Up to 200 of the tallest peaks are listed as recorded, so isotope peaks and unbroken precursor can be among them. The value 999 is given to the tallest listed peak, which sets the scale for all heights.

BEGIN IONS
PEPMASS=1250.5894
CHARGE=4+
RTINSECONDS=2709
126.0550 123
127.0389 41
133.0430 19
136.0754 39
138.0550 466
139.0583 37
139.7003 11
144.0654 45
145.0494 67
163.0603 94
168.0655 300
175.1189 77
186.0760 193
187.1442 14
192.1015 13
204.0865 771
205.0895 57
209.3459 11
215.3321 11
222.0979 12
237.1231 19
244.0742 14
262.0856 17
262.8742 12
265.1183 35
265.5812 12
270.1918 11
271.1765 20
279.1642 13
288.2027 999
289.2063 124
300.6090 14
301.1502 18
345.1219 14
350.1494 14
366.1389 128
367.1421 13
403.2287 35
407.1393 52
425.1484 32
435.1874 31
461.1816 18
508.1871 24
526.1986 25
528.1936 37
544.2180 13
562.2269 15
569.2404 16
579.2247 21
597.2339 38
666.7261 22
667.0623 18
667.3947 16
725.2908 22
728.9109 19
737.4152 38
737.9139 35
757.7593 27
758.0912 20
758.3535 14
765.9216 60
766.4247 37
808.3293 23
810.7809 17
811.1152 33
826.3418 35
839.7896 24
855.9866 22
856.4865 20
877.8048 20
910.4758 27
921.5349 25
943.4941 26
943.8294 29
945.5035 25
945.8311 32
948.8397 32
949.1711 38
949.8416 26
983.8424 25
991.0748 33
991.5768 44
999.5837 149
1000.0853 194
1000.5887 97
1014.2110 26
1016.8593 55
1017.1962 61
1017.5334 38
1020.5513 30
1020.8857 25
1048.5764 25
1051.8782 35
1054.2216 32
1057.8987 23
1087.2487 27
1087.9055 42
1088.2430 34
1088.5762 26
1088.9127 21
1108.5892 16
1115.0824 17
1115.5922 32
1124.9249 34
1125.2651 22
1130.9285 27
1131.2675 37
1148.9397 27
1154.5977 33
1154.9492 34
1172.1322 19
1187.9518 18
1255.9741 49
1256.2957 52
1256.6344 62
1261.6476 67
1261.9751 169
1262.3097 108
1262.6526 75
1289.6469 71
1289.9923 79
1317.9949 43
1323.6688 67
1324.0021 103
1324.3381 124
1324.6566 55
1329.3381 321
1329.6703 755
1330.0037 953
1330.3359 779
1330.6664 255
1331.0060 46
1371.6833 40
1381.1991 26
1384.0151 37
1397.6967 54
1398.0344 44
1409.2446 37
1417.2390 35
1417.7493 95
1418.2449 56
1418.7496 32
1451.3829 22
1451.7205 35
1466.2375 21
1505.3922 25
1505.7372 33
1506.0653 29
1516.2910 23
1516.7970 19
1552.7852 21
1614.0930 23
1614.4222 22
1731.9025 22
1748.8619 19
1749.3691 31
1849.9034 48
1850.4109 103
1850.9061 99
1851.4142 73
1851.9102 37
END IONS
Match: YTC[Carbamidomethyl]TAQTIVDN[Glycan:HexNAc2Hex5]SSASADLVVRGPPGPPGGLRIEDIR
Confidence: fairly high, 90%
Chemical formula: C207H340N50O90S | Intensity explained: 67% | Bond coverage: 14 of 35 | Protein: Contactin-1 (CNTN1, Q12860) | Order not fixed by the main ion series: Y1-T2, V9-A14, S15-D17, L18-R21, P23-E33
Explained peaks: 175.1189 = y1 | 288.2027 = y2 | 403.2287 = y3 | 737.4152 = y14^2+ | 765.9216 = y15^2+ | 999.5837 = y19^2+ | 666.7261 = y19^3+ | 757.7593 = y22^3+ | 948.8397 = y28^3+ | 265.1183 = b2 | 425.1484 = b3 | 526.1986 = b4 | 597.2339 = b5 | 725.2908 = b6 | 826.3418 = b7 | 270.1918 = y2-18 | 271.1765 = y2-17 | 991.0748 = y19-17^2+ | 1048.5764 = y20-17^2+ | 407.1393 = b3-18 | 508.1871 = b4-18 | 579.2247 = b5-18 | 808.3293 = b7-18 | 237.1231 = a2 | 569.2404 = a5 | 138.0550 = HexNAc fragment | 144.0654 = HexNAc fragment | 168.0655 = HexNAc-2H2O | 186.0760 = HexNAc-H2O | 204.0865 = HexNAc | 366.1389 = HexHexNAc | 528.1936 = Hex2HexNAc | 1261.6476 = Y0^3+ | 1329.3381 = Y1^3+ | 244.0742 = TC[Carbamidomethyl]-18 internal | 262.0856 = TC[Carbamidomethyl] internal | 301.1502 = TAQ internal | 461.1816 = C[Carbamidomethyl]TAQ internal | 133.0430 = C(cam) immonium | 136.0754 = Y immonium | 139.0583 = HexNAc fragment M+1 | 205.0895 = HexNAc M+1 | 289.2063 = y2 M+1 | 367.1421 = HexHexNAc M+1 | 667.0623 = y19^3+ M+1 | 667.3947 = y19^3+ M+2 | 737.9139 = y14^2+ M+1 | 758.0912 = y22^3+ M+1 | 766.4247 = y15^2+ M+1 | 949.1711 = y28^3+ M+1 | 991.5768 = y19-17^2+ M+1 | 1000.0853 = y19^2+ M+1 | 1000.5887 = y19^2+ M+2 | 1261.9751 = Y0^3+ M+1 | 1262.3097 = Y0^3+ M+2 | 1262.6526 = Y0^3+ M+3 | 1329.6703 = Y1^3+ M+1 | 1330.0037 = Y1^3+ M+2 | 1330.3359 = Y1^3+ M+3

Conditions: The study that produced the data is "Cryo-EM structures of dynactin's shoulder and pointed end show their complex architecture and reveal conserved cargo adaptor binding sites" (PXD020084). This sample is of Homo sapiens origin. Experimental condition: run type: fraction series; material: purified dynactin complex from brain; treatment: BS3 crosslinking; dose: 1.5 mM BS3; time: 2 hours crosslinking at 4 °C; extract: peptide size exclusion crosslink enrichment; fraction: SEC fraction 9. The peptides result from digestion with trypsin. Data acquired on Orbitrap Fusion Lumos.